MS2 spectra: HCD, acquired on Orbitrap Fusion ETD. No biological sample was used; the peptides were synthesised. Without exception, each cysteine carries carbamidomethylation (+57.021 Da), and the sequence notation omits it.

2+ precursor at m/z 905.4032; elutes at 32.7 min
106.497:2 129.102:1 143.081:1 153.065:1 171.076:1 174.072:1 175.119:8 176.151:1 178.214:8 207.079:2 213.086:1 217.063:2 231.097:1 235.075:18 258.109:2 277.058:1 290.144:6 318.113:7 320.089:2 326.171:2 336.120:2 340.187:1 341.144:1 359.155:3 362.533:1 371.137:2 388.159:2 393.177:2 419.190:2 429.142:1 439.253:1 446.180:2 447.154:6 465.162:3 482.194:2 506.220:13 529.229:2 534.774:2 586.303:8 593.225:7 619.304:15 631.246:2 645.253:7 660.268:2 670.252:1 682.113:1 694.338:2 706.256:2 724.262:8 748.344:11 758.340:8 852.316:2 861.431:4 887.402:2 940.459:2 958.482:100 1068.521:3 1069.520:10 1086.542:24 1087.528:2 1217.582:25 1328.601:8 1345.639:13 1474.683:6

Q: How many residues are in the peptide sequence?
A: Residue count: 15.

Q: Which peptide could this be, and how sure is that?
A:
  M[Oxidation]STEQMQPLELSEDR (very high, 99%)

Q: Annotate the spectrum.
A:
m/z 171.076: b2-CH4SO
m/z 175.119: y1
m/z 207.079: a2
m/z 213.086: internal TE-H2O
m/z 217.063: b2-H2O
m/z 231.097: internal TE
m/z 235.075: b2
m/z 258.109: internal EQ
m/z 290.144: y2
m/z 318.113: b3-H2O
m/z 336.120: b3
m/z 340.187: internal PLE
m/z 341.144: internal TEQ-H2O
m/z 359.155: internal TEQ
m/z 388.159: internal QMQ
m/z 419.190: y3
m/z 447.154: b4-H2O
m/z 465.162: b4
m/z 506.220: y4
m/z 529.229: b5-CH4SO
m/z 534.774: y9-H2O++
m/z 593.225: b5
m/z 619.304: y5
m/z 660.268: b6-CH4SO
m/z 706.256: b6-H2O
m/z 724.262: b6
m/z 748.344: y6
m/z 852.316: b7
m/z 861.431: y7
m/z 958.482: y8
m/z 1068.521: y9-H2O
m/z 1069.520: y9-NH3
m/z 1086.542: y9
m/z 1087.528: y9 iso1
m/z 1217.582: y10
m/z 1328.601: y11-NH3
m/z 1345.639: y11
m/z 1474.683: y12